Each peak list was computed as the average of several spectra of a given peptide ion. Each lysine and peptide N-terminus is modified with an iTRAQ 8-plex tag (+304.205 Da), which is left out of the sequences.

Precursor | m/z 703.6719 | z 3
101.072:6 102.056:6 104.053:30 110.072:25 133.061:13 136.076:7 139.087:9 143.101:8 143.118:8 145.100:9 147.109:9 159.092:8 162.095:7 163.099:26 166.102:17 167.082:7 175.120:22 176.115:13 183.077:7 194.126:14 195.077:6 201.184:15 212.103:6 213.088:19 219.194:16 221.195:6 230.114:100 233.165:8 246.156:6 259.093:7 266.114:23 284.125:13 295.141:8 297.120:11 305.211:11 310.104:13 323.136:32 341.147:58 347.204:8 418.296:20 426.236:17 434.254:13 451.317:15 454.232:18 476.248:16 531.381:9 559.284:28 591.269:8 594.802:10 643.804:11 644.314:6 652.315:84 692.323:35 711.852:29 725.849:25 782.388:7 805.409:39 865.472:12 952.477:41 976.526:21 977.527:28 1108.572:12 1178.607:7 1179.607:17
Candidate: EFGINHDADFLAMNPN
ID confidence: secure
Monoisotopic mass: 2107.9940 Da
Backbone bonds with an ion: 9 of 15
Organism: Escherichia coli
Order taken from the database: F2-N5, H6-D7, A12-N14
Interpreted peaks: y1+ +N at 133.061; y2+ +P at 230.114; b1+ +E at 434.254; b5+ at 865.472; b7++ +HD at 559.284; b8++ +A at 594.802; b9++ +D at 652.315; b10++ +F at 725.849; b11++ +L at 782.388; y2-H2O+ at 212.103; y2-NH3+ at 213.088; b9-NH3++ at 643.804; immonium E at 102.056; immonium M at 104.053; immonium H at 110.072; intact tag at 305.211; b9-NH3++ isotope at 644.314

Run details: Sample species: Escherichia coli. Spectra were acquired by HCD fragmentation.